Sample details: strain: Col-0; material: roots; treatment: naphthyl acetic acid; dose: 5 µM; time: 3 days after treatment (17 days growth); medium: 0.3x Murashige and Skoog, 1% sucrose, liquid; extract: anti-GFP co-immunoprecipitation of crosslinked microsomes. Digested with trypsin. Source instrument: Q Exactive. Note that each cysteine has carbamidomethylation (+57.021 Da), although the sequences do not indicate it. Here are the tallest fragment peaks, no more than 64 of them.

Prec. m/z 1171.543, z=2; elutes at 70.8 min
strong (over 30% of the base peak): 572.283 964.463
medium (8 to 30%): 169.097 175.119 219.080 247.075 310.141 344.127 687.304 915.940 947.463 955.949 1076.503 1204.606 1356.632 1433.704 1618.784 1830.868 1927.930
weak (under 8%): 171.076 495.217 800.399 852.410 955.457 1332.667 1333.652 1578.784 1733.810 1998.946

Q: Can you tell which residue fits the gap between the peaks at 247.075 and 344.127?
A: The gap equals 97.052 and corresponds to proline (P), which has a residue mass of 97.053.

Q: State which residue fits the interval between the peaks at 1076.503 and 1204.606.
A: They sit 128.103 apart, and that matches lysine (K) (residue mass 128.095).

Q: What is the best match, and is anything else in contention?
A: DMPAPPDGQTQKEFIDSYFR
Match probability: 0.99

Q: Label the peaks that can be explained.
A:
| m/z | ion |
|---|---|
| 175.12 | y1 |
| 572.28 | y4 |
| 687.30 | y5 |
| 800.40 | y6 |
| 947.46 | y7 |
| 1076.50 | y8 |
| 1204.61 | y9 |
| 1332.67 | y10 |
| 1433.70 | y11 |
| 1618.78 | y13 |
| 1733.81 | y14 |
| 1830.87 | y15 |
| 915.94 | y15 2+ |
| 1927.93 | y16 |
| 964.46 | y16 2+ |
| 1998.95 | y17 |
| 247.08 | b2 |
| 344.13 | b3 |
| 955.46 | y16-H2O 2+ |
| 955.95 | y16-NH3 2+ |
| 219.08 | a2 |
| 169.10 | int. PA |
| 310.14 | int. PPD |
| 495.22 | int. PPDGQ |

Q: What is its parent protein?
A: Hyperosmolality-gated Ca2+ permeable channel 3.1 (OSCA3.1, Q9C8G5), residues 198 to 217; it is shared, with other genes numbering 2.

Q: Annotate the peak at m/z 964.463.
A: The annotation at m/z 964.463 is y16 2+, which stands for the last 16 residues (PPDGQTQKEFIDSYFR), charge 2+.

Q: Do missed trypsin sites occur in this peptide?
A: 1: after K12.

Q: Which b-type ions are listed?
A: b2 and b3.